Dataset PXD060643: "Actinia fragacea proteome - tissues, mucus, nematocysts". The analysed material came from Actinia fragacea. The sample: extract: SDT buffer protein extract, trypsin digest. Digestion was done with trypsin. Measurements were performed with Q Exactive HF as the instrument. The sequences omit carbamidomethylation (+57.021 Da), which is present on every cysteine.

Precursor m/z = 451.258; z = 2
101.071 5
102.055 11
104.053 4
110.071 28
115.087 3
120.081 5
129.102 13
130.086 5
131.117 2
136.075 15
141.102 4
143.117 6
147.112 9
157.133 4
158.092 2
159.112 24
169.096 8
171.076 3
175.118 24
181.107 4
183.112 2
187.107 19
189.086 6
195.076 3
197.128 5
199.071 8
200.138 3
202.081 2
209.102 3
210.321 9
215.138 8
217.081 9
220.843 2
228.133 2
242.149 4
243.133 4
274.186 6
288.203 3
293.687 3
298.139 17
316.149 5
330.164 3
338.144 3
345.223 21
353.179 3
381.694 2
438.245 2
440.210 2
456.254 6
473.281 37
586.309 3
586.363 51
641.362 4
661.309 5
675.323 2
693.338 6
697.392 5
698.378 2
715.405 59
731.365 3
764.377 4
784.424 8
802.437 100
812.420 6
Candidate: VSELQAVR
Match confidence: firm
Could also be: nothing close
Mods: none | Chemical formula: C38H68N12O13 | Calculated mass: 900.5029 Da | Matched intensity: 71% | Bond coverage: 7 of 7 | Source protein: Myosin-10-like (LOC116307794, A0A6P8J216) | Location: 1263-1270 | Observed mass: 900.501 Da | Residues whose order the peaks leave open: none
Labelled peaks:
mz,ion
101.07,Q immonium
102.06,E immonium
158.09,y1-NH3
159.11,a2
169.10,b2-H2O
175.12,y1
187.11,b2
189.09,int(SE-CO)
199.07,int(SE-H2O)
215.14,int(EL-CO)
217.08,int(SE)
242.15,int(LQ)
243.13,int(EL)
274.19,y2
293.69,y5²⁺
298.14,b3-H2O
316.15,b3
330.16,int(SEL)
345.22,y3
456.25,y4-NH3
473.28,y4
586.36,y5
697.39,y6-H2O
698.38,y6-NH3
715.41,y6
784.42,y7-H2O
802.44,y7